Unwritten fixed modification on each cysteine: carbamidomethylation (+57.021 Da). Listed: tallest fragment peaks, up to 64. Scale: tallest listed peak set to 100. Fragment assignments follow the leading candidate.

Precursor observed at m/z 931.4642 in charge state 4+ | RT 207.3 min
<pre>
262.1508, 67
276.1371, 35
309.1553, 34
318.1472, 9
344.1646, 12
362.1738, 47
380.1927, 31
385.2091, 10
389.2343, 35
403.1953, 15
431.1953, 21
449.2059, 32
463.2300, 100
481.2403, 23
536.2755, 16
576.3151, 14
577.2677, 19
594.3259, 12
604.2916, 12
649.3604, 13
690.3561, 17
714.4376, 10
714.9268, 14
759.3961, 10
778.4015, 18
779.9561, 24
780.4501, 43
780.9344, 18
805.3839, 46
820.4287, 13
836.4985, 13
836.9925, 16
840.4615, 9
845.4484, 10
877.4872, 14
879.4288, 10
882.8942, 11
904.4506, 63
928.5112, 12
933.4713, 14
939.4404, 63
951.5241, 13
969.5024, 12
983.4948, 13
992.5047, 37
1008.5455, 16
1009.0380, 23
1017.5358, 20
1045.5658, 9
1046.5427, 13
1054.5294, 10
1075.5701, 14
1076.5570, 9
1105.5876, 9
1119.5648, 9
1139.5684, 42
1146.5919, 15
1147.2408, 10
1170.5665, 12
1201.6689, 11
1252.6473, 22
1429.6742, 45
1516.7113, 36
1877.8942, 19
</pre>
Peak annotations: 309.1553 -> int PPN; 344.1646 -> b3-H2O; 362.1738 -> b3; 380.1927 -> int PPNA; 385.2091 -> b4-CH4SO; 389.2343 -> y3; 431.1953 -> b4-H2O; 449.2059 -> b4; 481.2403 -> int PPNAT; 536.2755 -> y4; 594.3259 -> int PPNATL; 649.3604 -> y5; 778.4015 -> y6; 882.8942 -> b17²⁺; 939.4404 -> b18²⁺; 992.5047 -> y8; 1075.5701 -> y9-CH4SO; 1139.5684 -> y9; 1170.5665 -> b23-H2O²⁺; 1252.6473 -> y10; 1877.8942 -> b18
First choice: M(+15.99)TISPDYAYGSTGHPGIIPPNATLIFDVELM(+15.99)KLE
Est. probability: 0.90
Chemical formula: C168H260N38O53S2
Precursor error: +0.5 ppm
Explained intensity: 37%
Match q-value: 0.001
Neutral mass: 3721.828 Da
Residues whose order the peaks leave open: M1-I3, P5-I17, P19-L24, D27-V28, K32-E34

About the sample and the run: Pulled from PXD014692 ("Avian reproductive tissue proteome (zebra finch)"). Organism(s): Taeniopygia guttata. Gonads dounced in RIPA buffer, 150 µg protein run on NuPAGE gel, 4 molecular-weight fractions per sample, in-gel trypsin digestion, StageTip desalting; EASY-nLC 1200 C18 215-min gradient, Q Exactive HF Top20 DDA, MaxQuant LFQ. The sample: run type: fraction series; extract: RIPA buffer protein extract, SDS-PAGE in-gel tryptic digest. Proteins were subjected to digestion with trypsin. Precursor fragmentation: HCD.